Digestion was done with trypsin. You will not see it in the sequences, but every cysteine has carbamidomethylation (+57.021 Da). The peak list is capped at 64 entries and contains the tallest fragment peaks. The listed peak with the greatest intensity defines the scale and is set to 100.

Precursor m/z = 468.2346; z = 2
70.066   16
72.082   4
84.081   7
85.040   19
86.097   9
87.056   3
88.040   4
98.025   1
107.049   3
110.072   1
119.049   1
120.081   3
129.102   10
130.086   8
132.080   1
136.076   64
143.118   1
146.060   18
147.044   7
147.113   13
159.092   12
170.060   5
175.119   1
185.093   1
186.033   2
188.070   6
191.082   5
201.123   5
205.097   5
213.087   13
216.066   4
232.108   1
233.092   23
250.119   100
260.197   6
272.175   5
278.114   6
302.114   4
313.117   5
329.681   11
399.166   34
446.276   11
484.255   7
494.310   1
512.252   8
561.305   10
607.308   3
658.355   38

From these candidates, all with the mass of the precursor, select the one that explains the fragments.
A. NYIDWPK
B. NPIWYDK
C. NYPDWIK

The answer is NYPDWIK, option C.

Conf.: 0.90
Alternatives: NYPDWLK (0.05)
Labelled peaks under the best match:
a2 250.119
Y immonium 136.076
y5 658.355
int. PDW 399.166
P immonium 70.066
y1 147.113
int. PD 213.087
W immonium 159.092
y5 2+ 329.681
y3 446.276
y4 561.305
y1-H2O 129.102
L/I immonium 86.097
y1-NH3 130.086
int. PDWI 512.252
K-NH3 immonium 84.081
y2 260.197
b2 278.114
int. DW 302.114
D immonium 88.040
a1 87.056
int. PD-CO 185.093